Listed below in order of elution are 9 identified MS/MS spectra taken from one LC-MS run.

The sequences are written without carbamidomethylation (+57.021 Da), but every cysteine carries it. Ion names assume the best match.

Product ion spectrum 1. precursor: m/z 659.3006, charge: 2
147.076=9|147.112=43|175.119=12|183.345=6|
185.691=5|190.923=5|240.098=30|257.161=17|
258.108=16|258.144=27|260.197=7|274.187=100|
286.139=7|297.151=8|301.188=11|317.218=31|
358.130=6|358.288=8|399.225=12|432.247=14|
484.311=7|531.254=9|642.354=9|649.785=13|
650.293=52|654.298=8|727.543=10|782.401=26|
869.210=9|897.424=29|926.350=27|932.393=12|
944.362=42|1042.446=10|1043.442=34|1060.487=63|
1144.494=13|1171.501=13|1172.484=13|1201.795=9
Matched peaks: [(1060.487, "y9+"), (650.293, "precursor-H2O++"), (147.112, "y1+"), (944.362, "b8+"), (1043.442, "b9+"), (240.098, "b2-H2O+"), (897.424, "y8+"), (926.350, "b8-H2O+"), (258.144, "y2-NH3+"), (782.401, "y7+"), (257.161, "y2-H2O+"), (258.108, "b2+"), (1171.501, "b10+")]
Top candidate: EQYDASVEVQK + a sodium ion in place of a proton (+21.982 Da) (site open) - 90%

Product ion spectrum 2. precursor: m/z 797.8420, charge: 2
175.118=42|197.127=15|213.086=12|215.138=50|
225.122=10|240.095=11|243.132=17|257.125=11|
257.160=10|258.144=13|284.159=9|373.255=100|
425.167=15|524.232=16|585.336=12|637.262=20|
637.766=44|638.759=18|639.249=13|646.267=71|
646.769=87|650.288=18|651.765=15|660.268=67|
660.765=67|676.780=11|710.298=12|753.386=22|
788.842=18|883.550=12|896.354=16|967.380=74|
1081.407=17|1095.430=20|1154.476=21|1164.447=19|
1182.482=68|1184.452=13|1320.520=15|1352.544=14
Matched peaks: [(967.380, "b8+"), (1182.482, "b10+"), (660.268, "b11++"), (660.765, "b11++ iso1"), (215.138, "a2+"), (1154.476, "a10+"), (1095.430, "y10+"), (1164.447, "b10-H2O+"), (788.842, "precursor-H2O++"), (243.132, "b2+"), (1081.407, "b9+"), (896.354, "y8+"), (651.765, "b11-NH3++"), (1352.544, "y12+"), (258.144, "y3-H2O+"), (676.780, "y12++"), (225.122, "b2-H2O+")]
Top candidate: ELEQQAMDNTHVGT + a sodium ion in place of a proton (+21.982 Da) (site open) - 90%

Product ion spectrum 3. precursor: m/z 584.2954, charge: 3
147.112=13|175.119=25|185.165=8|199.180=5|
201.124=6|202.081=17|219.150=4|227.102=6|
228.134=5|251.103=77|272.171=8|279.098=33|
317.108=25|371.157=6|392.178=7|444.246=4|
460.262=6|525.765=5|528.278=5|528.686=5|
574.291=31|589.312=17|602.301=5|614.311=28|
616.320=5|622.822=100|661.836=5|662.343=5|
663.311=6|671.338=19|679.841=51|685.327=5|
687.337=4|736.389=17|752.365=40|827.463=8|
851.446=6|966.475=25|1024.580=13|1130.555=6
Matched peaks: [(622.822, "y10++"), (251.103, "a2+"), (679.841, "y11++"), (279.098, "b2+"), (574.291, "y9++"), (614.311, "y10-NH3++"), (175.119, "y1+"), (671.338, "y11-NH3++"), (736.389, "y12++"), (392.178, "b3+"), (1130.555, "y9-NH3+"), (228.134, "internal IN"), (528.278, "internal PPSFV"), (525.765, "y8++")]
Top candidate: DYINPPSFVEEQRR with an M+1 precursor - 90%

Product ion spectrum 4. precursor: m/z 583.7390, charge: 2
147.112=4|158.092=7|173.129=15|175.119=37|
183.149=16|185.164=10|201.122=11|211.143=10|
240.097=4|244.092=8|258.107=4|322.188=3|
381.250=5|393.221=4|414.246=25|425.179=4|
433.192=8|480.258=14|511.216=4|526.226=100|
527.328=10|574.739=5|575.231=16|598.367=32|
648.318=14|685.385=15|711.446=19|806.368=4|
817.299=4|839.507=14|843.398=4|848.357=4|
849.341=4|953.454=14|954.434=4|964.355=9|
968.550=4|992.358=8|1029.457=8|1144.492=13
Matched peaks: [(175.119, "y1+"), (575.231, "precursor-NH3++"), (480.258, "y4+"), (992.358, "b9+"), (1029.457, "y9+"), (158.092, "y1-NH3+"), (574.739, "precursor-H2O++"), (843.398, "y7+"), (954.434, "y8-H2O+"), (393.221, "y3+"), (322.188, "y2+")]
Top candidate: DGESFESAFR and a sodium ion in place of a proton (+21.982 Da), position not fixed by the fragments - 90%

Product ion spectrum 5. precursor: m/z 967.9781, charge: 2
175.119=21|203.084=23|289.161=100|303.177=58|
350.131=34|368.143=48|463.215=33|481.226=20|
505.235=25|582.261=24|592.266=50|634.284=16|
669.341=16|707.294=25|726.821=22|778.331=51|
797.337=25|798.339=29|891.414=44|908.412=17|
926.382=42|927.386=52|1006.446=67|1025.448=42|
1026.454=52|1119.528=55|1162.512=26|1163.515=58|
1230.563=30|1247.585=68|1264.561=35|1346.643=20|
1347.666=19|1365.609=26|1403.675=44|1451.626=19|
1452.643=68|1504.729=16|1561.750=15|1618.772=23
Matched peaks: [(1247.585, "y12+"), (1006.446, "y10+"), (303.177, "y3+"), (1119.528, "y11+"), (778.331, "y8+"), (592.266, "y6+"), (1403.675, "y14+"), (891.414, "y9+"), (1230.563, "y12-NH3+"), (707.294, "y7+"), (505.235, "y5+"), (1618.772, "y17+"), (203.084, "b2+"), (175.119, "y1+"), (1346.643, "y13+"), (669.341, "b8-H2O+"), (1504.729, "y15+"), (1561.750, "y16+")]
Top candidate: MALGGTGVQLDIADSSDGAR with an M+1 precursor - 90%

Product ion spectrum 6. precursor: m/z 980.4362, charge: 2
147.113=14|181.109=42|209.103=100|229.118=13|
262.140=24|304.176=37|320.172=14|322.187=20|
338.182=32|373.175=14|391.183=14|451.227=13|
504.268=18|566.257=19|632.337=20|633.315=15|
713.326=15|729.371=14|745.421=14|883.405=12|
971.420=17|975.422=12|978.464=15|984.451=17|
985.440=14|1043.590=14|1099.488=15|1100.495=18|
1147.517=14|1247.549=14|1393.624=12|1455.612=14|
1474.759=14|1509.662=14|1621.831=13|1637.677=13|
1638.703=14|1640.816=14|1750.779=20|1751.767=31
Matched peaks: [(209.103, "b2+"), (181.109, "a2+"), (304.176, "b3-H2O+"), (262.140, "y2+"), (322.187, "b3+"), (1750.779, "y14+"), (566.257, "b5+"), (1100.495, "y9+ iso1"), (504.268, "y4+"), (984.451, "y8+"), (971.420, "precursor-NH3++"), (633.315, "y5+"), (1099.488, "y9+"), (713.326, "b6+"), (391.183, "y3+"), (147.113, "y1+"), (1455.612, "b12+"), (373.175, "y3-H2O+"), (451.227, "b4+"), (1637.677, "y13+"), (975.422, "b8+"), (1393.624, "y11+"), (883.405, "y7+")]
Top candidate: HAIEDFFDTSYELEDK with an M+1 precursor - 99%

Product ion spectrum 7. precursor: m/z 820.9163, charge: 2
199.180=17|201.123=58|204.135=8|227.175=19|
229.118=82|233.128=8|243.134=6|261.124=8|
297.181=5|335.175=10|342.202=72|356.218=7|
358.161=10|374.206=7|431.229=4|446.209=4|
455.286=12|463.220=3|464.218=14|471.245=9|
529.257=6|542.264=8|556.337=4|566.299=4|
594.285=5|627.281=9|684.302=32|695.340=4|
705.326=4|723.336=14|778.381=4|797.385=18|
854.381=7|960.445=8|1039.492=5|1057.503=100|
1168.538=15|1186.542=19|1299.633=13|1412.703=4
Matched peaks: [(1057.503, "y9+"), (229.118, "b2+"), (342.202, "b3+"), (201.123, "a2+"), (684.302, "y6+"), (1186.542, "y10+"), (227.175, "internal IL"), (797.385, "y7+"), (199.180, "internal IL-CO"), (1168.538, "y10-H2O+"), (723.336, "internal PYLGYE"), (464.218, "y4+"), (1299.633, "y11+"), (455.286, "b4+"), (335.175, "y3+"), (627.281, "y5+"), (960.445, "y8+"), (261.124, "internal PY"), (204.135, "y2+"), (233.128, "internal PY-CO"), (356.218, "internal LLE"), (374.206, "internal PYL"), (529.257, "y9++"), (243.134, "internal LE"), (1039.492, "y9-H2O+"), (431.229, "internal PYLG"), (1412.703, "y12+"), (446.209, "y4-H2O+"), (463.220, "internal LGYE")]
Top candidate: DILLEPYLGYEMGK - 99%

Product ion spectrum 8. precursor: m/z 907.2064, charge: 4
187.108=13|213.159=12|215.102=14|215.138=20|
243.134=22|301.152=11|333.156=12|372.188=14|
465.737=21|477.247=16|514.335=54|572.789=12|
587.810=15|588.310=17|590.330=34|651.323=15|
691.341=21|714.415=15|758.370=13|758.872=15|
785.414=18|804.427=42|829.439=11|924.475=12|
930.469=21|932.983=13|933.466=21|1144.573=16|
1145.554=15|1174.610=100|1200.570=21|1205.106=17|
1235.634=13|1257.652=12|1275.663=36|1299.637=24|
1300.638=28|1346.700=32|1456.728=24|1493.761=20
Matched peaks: [(1174.610, "y11+"), (514.335, "y5+"), (804.427, "b7+"), (1275.663, "y12+"), (590.330, "internal PELHI"), (1346.700, "y13+"), (243.134, "internal EL"), (691.341, "b6+"), (215.138, "internal EL-CO"), (1493.761, "y14+"), (588.310, "y11++ iso1"), (1144.573, "b10+"), (477.247, "internal PELH"), (587.810, "y11++"), (714.415, "y7+"), (758.872, "b13++ iso1"), (215.102, "b2+"), (372.188, "internal SVNA"), (187.108, "a2+"), (932.983, "y18++"), (758.370, "b13++"), (1257.652, "b11+"), (572.789, "b10++"), (333.156, "internal NAF"), (924.475, "y18-NH3++"), (829.439, "y8+"), (301.152, "internal SVN")]
Top candidate: VDPELHIPENIEEMLSVNAFATPTFDAEPAAKK with an M+2 precursor - 90%

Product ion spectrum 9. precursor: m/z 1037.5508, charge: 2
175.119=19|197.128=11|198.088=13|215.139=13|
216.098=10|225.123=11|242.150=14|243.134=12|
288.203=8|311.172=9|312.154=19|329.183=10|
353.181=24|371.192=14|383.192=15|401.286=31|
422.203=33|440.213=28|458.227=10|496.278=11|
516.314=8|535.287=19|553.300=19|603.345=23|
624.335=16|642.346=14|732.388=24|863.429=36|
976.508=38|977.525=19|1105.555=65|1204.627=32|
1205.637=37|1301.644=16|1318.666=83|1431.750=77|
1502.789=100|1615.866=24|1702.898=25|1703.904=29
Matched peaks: [(1502.789, "y13+"), (1318.666, "y11+"), (1431.750, "y12+"), (1105.555, "y9+"), (976.508, "y8+"), (1205.637, "y10+ iso1"), (863.429, "y7+"), (1204.627, "y10+"), (401.286, "y3+"), (1703.904, "y15+ iso1"), (440.213, "b4-H2O+"), (1702.898, "y15+"), (1615.866, "y14+"), (732.388, "y6+"), (353.181, "b3-H2O+"), (603.345, "y5+"), (175.119, "y1+"), (553.300, "b5-H2O+"), (1301.644, "y11-NH3+"), (624.335, "b6-H2O+"), (642.346, "b6+"), (371.192, "b3+"), (242.150, "internal LQ"), (215.139, "a2+"), (198.088, "internal QS-H2O"), (243.134, "b2+"), (225.123, "b2-H2O+"), (458.227, "b4+"), (216.098, "internal QS"), (329.183, "internal LQS"), (311.172, "internal LQS-H2O"), (516.314, "y4+"), (288.203, "y2+")]
Top candidate: ELQSLALNVELMESDILR with an M+1 precursor - 99%

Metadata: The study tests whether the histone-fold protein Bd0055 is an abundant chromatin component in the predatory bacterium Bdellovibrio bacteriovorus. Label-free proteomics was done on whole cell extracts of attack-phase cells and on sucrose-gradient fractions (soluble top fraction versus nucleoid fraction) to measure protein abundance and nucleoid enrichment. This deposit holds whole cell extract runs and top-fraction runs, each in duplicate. Recorded for this sample: organism: Bdellovibrio bacteriovorus; material: cells; extract: whole cell extract; method: Q Exactive, HCD, 120 min gradient. The proteins were cleaved with trypsin. Method used for fragmentation: HCD.